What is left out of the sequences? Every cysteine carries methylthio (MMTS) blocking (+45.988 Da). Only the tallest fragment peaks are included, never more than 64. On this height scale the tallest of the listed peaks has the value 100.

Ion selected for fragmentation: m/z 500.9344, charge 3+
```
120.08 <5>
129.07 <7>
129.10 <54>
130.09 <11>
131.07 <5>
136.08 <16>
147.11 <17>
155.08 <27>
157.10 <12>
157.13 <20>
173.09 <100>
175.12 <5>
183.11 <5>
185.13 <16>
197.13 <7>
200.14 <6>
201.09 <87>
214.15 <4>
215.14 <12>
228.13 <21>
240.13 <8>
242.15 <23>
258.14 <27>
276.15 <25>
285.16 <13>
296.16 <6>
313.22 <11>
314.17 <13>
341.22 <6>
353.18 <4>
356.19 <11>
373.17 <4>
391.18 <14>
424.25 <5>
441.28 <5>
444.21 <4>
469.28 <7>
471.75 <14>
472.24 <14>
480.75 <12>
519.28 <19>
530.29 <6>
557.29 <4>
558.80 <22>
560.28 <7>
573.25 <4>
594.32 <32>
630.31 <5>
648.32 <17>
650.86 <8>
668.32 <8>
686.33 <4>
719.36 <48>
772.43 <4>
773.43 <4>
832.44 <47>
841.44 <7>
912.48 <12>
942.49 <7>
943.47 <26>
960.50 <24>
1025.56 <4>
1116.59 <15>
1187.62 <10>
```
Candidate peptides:
1. AEIAGVQLAEKDEK (99%)
Chemical formula: C64H109N17O24
Calculated mass: 1499.7831 Da
Intensity explained: 82%
Cleavages seen: 12 of 13
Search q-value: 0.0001
Species: Marchantia polymorpha
Observed mass: 1499.781 Da
Fragment annotation: 147.11 y1, 276.15 y2, 391.18 y3, 519.28 y4, 648.32 y5, 719.36 y6, 832.44 y7, 960.50 y8, 480.75 y8^2, 530.29 y9^2, 1116.59 y10, 558.80 y10^2, 1187.62 y11, 594.32 y11^2, 650.86 y12^2, 201.09 b2, 314.17 b3, 129.10 y1-H2O, 130.09 y1-NH3, 258.14 y2-H2O, 373.17 y3-H2O, 630.31 y5-H2O, 942.49 y8-H2O, 943.47 y8-NH3, 471.75 y8-H2O^2, 472.24 y8-NH3^2, 296.16 b3-H2O, 173.09 a2, 129.07 int. AG, 157.10 int. GV, 157.13 int. IA-CO, 185.13 int. IA, 200.14 int. VQ-CO, 214.15 int. QL-CO, 228.13 int. VQ, 242.15 int. QL, 285.16 int. GVQ, 341.22 int. VQL, 356.19 int. AGVQ, 444.21 int. AEKD

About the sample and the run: Sample origin: Marchantia polymorpha. Enzymatic digestion was performed using trypsin. Instrument: Orbitrap Exploris 480; fragmentation: HCD.